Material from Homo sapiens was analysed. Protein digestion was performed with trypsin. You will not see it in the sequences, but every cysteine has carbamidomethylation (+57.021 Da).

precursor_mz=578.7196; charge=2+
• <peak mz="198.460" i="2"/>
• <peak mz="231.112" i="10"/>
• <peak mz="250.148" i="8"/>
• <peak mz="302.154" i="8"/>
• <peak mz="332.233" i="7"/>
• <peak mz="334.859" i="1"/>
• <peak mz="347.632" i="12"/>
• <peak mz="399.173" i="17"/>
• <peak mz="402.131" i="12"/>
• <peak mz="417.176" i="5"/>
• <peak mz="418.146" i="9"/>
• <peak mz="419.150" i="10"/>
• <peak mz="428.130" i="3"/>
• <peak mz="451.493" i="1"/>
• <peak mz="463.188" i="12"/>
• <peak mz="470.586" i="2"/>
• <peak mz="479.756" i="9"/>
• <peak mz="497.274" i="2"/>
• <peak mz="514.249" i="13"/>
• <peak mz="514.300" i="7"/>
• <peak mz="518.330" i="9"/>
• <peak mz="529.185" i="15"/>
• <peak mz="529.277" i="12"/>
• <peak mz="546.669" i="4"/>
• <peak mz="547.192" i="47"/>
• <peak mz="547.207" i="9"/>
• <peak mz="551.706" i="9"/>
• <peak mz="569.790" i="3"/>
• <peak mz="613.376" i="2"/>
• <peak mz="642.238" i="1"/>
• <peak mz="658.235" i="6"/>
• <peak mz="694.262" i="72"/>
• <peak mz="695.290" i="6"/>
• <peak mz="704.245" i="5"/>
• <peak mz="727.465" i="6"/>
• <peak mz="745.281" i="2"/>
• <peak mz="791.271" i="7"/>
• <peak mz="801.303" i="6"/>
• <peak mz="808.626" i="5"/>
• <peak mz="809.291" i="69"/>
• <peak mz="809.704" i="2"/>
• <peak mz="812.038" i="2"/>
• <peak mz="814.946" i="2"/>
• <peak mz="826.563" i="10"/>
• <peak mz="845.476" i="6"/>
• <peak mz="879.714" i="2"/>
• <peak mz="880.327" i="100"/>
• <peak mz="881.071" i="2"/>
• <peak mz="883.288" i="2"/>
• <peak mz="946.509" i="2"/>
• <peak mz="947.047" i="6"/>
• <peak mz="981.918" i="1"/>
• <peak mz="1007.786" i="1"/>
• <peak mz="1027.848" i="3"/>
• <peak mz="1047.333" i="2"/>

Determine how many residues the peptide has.
Peptide length = 8 residues.

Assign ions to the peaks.
- y2+ +Y[Phospho]R, 418.146
- y3+ +E, 547.192
- y4+ +F, 694.262
- y4++, 347.632
- y5+ +D, 809.291
- y6+ +A, 880.327
- b4+, 463.188
- y3-H2O+, 529.185
- y5-H2O+, 791.271

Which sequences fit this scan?
- EFADFEY[Phospho]R 99%

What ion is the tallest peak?
The peak at m/z 880.327 comes from y6+, that is, the last 6 residues (ADFEYR), charge 1+.